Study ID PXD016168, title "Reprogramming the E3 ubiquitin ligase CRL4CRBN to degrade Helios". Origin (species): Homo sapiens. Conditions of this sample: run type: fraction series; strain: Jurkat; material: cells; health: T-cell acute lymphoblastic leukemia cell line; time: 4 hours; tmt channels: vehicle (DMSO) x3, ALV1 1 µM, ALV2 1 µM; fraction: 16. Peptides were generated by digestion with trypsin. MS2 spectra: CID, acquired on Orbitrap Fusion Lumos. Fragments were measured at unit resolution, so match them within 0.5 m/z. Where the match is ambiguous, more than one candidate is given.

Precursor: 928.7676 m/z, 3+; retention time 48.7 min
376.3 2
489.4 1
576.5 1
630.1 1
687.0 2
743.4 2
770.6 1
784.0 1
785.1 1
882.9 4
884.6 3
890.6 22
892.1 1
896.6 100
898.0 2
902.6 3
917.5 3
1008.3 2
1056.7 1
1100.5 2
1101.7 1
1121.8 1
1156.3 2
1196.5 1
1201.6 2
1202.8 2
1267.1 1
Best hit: [+229.1629]-AGSSEFDS[+79.9663]EHNLTSNEGHSLK[+229.1629]
Estimated probability: 60%
Not ruled out: [+229.1629]-AGSS[+79.9663]EFDSEHNLTSNEGHSLK[+229.1629], 15%; [+229.1629]-AGS[+79.9663]SEFDSEHNLTSNEGHSLK[+229.1629], 10%
Neutral mass: 2783.281 Da
Matched peaks, taking the likeliest candidate:
- 896.6: precursor-H3PO4+++
- 882.9: y14-H3PO4++
- 687.0: b11-H3PO4++
- 1156.3: b20-H3PO4++
- 1100.5: y8
- 1101.7: y8 iso1